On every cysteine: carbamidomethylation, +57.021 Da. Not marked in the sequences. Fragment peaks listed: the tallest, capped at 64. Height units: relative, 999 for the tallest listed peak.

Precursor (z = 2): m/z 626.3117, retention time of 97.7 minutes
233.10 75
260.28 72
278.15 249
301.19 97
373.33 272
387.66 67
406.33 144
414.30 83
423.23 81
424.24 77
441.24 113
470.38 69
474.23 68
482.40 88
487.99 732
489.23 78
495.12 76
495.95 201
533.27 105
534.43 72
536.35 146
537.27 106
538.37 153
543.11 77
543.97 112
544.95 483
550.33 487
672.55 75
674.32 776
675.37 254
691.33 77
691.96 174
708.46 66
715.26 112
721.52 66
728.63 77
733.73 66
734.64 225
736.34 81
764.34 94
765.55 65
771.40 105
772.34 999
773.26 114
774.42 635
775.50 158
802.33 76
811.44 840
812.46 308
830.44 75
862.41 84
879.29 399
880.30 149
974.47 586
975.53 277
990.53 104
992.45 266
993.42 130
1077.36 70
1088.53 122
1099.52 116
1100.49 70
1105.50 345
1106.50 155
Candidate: YNYHWDLLK (0.99)
Molecular formula: C61H82N14O15 | Precursor mass error: +0.4 ppm | Explained intensity: 55% | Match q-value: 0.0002 | Precursor neutral mass: 1250.609 Da | Order taken from the database: none
Matched peaks: 260.28 y2; 278.15 b2; 373.33 y3; 406.33 y6^2; 423.23 b3-18; 441.24 b3; 470.38 y4-18; 487.99 y7^2; 544.95 y8^2; 674.32 y5; 675.37 y5 M+1; 736.34 a5; 764.34 b5; 811.44 y6; 812.46 y6 M+1; 879.29 b6; 880.30 b6 M+1; 974.47 y7; 975.53 y7 M+1; 992.45 b7; 993.42 b7 M+1; 1088.53 y8; 1105.50 b8; 1106.50 b8 M+1

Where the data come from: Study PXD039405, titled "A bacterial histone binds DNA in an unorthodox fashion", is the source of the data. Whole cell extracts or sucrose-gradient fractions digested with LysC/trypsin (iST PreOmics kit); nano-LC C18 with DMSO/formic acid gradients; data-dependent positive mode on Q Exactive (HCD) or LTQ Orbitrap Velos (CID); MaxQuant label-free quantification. Conditions of this sample: organism: Bdellovibrio bacteriovorus; material: cells; extract: sucrose gradient top fraction (soluble cytosolic proteins); method: LTQ Orbitrap Velos, CID, 120 min stepped gradient. The sample was digested using trypsin. MS/MS fragmentation: CID. Low-resolution MS/MS; allow 0.5 m/z on fragment masses.